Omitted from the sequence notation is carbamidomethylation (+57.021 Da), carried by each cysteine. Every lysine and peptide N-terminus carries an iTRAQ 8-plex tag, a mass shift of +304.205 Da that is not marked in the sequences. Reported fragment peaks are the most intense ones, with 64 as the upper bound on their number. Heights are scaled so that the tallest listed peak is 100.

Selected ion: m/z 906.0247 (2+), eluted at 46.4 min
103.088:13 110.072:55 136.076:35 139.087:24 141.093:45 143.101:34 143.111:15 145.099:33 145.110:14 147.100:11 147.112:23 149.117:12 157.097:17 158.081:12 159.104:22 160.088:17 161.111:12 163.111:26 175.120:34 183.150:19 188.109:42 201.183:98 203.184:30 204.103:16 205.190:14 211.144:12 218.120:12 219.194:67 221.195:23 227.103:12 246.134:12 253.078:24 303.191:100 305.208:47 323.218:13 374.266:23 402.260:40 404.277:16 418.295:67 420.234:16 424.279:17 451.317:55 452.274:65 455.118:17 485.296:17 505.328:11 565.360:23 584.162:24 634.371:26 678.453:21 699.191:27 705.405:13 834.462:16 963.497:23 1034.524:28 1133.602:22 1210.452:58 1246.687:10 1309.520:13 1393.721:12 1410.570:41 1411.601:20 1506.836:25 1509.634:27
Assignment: LSEAEEAVLNK
Reliability: 99%
Elemental formula: C65[13C]14H135N19[15N]2O26; Cleavages seen: 10 of 10; Stretches of unproven order: none
Fragment annotation:
103.088 13 n/a
110.072 55 n/a
136.076 35 n/a
139.087 24 n/a
141.093 45 n/a
143.101 34 n/a
143.111 15 n/a
145.099 33 n/a
145.110 14 n/a
147.100 11 n/a
147.112 23 n/a
149.117 12 n/a
157.097 17 n/a
158.081 12 n/a
159.104 22 n/a
160.088 17 n/a
161.111 12 n/a
163.111 26 n/a
175.120 34 n/a
183.150 19 n/a
188.109 42 n/a
201.183 98 n/a
203.184 30 n/a
204.103 16 n/a
205.190 14 n/a
211.144 12 n/a
218.120 12 n/a
219.194 67 n/a
221.195 23 n/a
227.103 12 n/a
246.134 12 n/a
253.078 24 n/a
303.191 100 n/a
305.208 47 n/a
323.218 13 n/a
374.266 23 n/a
402.260 40 n/a
404.277 16 n/a
418.295 67 b1
420.234 16 n/a
424.279 17 n/a
451.317 55 y1
452.274 65 n/a
455.118 17 n/a
485.296 17 n/a
505.328 11 b2
565.360 23 y2
584.162 24 n/a
634.371 26 b3
678.453 21 y3
699.191 27 n/a
705.405 13 b4
834.462 16 b5
963.497 23 b6
1034.524 28 b7
1133.602 22 b8
1210.452 58 n/a
1246.687 10 b9
1309.520 13 n/a
1393.721 12 y10
1410.570 41 n/a
1411.601 20 n/a
1506.836 25 n/a
1509.634 27 n/a

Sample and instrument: Derived from Penaeus vannamei. Sample details: material: hepatopancreas; treatment: white spot syndrome virus infection; time: 12 h post infection. Protease used: trypsin. The spectra were recorded on Q Exactive HF.